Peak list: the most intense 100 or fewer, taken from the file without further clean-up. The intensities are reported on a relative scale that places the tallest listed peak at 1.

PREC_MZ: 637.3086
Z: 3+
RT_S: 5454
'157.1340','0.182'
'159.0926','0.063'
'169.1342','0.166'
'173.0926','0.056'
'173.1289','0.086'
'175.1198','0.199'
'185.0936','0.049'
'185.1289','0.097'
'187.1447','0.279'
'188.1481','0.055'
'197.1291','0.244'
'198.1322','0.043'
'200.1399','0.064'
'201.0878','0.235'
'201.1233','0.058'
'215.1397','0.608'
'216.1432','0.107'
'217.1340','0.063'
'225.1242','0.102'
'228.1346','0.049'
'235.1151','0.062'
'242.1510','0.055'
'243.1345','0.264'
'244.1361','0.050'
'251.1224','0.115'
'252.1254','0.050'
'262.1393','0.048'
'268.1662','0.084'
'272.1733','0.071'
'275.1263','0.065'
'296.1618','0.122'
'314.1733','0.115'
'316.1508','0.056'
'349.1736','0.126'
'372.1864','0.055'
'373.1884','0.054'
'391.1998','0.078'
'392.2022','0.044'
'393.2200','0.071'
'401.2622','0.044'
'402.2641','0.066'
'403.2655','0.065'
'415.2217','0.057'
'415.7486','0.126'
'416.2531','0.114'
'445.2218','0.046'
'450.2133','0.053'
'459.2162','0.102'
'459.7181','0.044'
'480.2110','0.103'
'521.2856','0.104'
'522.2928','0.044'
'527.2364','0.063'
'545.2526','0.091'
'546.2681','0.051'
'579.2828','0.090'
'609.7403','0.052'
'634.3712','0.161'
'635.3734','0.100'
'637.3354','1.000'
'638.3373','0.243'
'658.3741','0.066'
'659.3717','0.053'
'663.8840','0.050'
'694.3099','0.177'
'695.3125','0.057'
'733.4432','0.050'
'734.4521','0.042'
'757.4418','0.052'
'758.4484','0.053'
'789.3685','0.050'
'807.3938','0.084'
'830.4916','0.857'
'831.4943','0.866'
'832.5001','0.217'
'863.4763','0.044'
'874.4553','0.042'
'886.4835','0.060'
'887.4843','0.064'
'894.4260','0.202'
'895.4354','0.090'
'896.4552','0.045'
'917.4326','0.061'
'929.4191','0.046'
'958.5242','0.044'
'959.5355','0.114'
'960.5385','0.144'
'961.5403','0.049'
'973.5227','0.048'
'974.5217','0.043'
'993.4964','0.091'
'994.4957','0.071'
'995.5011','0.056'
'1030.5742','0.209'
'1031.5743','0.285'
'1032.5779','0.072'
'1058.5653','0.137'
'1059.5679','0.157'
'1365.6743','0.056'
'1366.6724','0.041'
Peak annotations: nothing assigned
Candidate sequences: not identified

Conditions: The biological material was derived from Bombyx mori. Sample details: material: whole animal; time: pupa, day 3 post-pupation; stage: pupa. Protease for the digest: trypsin. Acquisition: HCD on Orbitrap Exploris 480.